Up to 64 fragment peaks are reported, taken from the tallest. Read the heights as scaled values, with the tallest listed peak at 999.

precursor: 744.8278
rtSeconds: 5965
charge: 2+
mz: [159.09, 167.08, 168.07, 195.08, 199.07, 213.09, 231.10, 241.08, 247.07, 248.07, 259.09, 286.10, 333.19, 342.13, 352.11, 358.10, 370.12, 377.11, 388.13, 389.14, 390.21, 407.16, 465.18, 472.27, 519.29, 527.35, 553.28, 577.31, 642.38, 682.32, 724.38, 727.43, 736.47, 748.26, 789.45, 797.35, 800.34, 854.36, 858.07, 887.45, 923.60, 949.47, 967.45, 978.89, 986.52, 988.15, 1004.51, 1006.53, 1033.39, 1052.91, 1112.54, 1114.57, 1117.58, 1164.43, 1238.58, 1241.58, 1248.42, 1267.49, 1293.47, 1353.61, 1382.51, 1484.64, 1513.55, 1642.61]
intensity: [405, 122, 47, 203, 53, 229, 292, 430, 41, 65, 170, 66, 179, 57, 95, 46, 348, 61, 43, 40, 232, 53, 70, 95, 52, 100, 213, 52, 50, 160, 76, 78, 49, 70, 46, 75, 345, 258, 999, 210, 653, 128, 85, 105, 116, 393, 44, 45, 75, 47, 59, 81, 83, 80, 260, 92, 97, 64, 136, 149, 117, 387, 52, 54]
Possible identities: {"SC(cam)EYC(cam)FDGPLLK": "strong"}
Error: -1.0 ppm
Explained intensity: 6%
Backbone bonds with an ion: 6 of 11
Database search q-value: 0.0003
Protein: Serine/threonine-protein kinase Chk2 (Chek2, A6J285)
Residues: 123-134
Taxon: Rattus norvegicus
Observed mass: 1487.641 Da
Ion assignments: 248.07 b2; 377.11 b3; 527.35 y5; 642.38 y6; 789.45 y7; 949.47 y8; 1112.54 y9; 1241.58 y10
Probable co-eluting peptide: SGGSSQVYFMTLGR (2+), giving 577.31 y5; 724.38 y6; 887.45 y7; 986.52 y8; 1114.57 y9

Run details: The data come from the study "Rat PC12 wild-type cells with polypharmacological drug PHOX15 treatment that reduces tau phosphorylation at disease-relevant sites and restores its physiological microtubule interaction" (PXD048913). The sample was prepared from Rattus norvegicus. Proteolysis: trypsin. These spectra were measured on Q Exactive.